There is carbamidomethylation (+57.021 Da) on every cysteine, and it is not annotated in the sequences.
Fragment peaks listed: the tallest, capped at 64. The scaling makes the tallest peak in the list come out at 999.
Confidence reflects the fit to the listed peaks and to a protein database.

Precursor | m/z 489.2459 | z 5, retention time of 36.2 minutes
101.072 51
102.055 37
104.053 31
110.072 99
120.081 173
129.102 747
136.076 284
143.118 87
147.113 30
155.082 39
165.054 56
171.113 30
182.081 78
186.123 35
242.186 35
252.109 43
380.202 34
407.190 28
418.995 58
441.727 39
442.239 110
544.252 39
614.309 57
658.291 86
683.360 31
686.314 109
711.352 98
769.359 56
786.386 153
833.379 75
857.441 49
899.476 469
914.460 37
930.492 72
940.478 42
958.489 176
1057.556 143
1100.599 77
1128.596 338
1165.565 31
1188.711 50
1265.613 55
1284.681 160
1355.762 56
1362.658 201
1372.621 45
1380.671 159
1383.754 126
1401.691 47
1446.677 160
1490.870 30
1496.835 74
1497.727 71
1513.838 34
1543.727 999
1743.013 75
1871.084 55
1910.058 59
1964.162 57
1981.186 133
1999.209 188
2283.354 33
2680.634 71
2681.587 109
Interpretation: LKNHKYDPGQKYHFGKFGDY
ID confidence: 90%
Elemental formula: C115H160N30O30 | Precursor mass error: +0.6 ppm | Explained intensity: 39% | Bond coverage: 6 of 19 | Source protein: Gastricsin (Pgc, Q9D7R7) | Taxon: Mus musculus | Observed mass: 2441.193 Da
Assignments:
101.072 51 immonium Q
102.055 37 n/a
104.053 31 n/a
110.072 99 immonium H
120.081 173 immonium F
129.102 747 n/a
136.076 284 immonium Y
143.118 87 n/a
147.113 30 n/a
155.082 39 n/a
165.054 56 n/a
171.113 30 n/a
182.081 78 y1
186.123 35 n/a
242.186 35 b2
252.109 43 n/a
380.202 34 int. KNH
407.190 28 int. KYD
418.995 58 n/a
441.727 39 b7-NH3^2
442.239 110 n/a
544.252 39 int. HKYD
614.309 57 n/a
658.291 86 n/a
683.360 31 n/a
686.314 109 y6
711.352 98 int. PGQKYH
769.359 56 n/a
786.386 153 n/a
833.379 75 y7
857.441 49 n/a
899.476 469 b7
914.460 37 n/a
930.492 72 n/a
940.478 42 n/a
958.489 176 n/a
1057.556 143 n/a
1100.599 77 n/a
1128.596 338 n/a
1165.565 31 n/a
1188.711 50 n/a
1265.613 55 n/a
1284.681 160 n/a
1355.762 56 n/a
1362.658 201 n/a
1372.621 45 y11-NH3
1380.671 159 n/a
1383.754 126 n/a
1401.691 47 n/a
1446.677 160 y12
1490.870 30 n/a
1496.835 74 n/a
1497.727 71 n/a
1513.838 34 n/a
1543.727 999 y13
1743.013 75 n/a
1871.084 55 n/a
1910.058 59 n/a
1964.162 57 n/a
1981.186 133 n/a
1999.209 188 n/a
2283.354 33 n/a
2680.634 71 n/a
2681.587 109 n/a

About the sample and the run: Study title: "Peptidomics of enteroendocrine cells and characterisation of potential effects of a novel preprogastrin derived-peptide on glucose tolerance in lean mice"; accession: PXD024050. The analysed material came from Mus musculus. The analysis was done without digesting the sample with a protease. What were the spectra measured on? Q Exactive.